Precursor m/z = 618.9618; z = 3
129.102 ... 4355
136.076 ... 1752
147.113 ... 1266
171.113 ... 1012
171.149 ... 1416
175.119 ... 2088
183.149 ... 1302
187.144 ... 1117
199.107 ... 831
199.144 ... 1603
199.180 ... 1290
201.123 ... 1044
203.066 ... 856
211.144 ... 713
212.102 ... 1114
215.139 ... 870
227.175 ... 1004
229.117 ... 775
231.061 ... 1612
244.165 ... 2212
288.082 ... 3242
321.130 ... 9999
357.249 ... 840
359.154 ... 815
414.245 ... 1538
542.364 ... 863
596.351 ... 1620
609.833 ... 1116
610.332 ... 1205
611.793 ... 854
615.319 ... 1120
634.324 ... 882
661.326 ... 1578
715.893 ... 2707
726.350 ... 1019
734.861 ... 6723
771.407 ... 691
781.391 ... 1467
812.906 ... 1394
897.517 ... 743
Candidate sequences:
1. DDGVFVQEVTQNSPAAR and a sodium ion in place of a proton (+21.982 Da), position not fixed by the fragments | 0.90
Protein match: Neuroblast differentiation-associated protein AHNAK (AHNAK, Q09666)
Measured neutral mass: 1853.864 Da
Peaks accounted for: 175.119 is y1, 203.066 is a2, 231.061 is b2, 288.082 is b3, 414.245 is y4, 611.793 is y11(2+), 615.319 is y6, 661.326 is y12(2+), 726.350 is y7-NH3, 734.861 is y13(2+), 812.906 is y15(2+)

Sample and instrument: Species in the dataset: Homo sapiens and Mus musculus. The protease used was trypsin. Measurements were performed with Q Exactive as the instrument.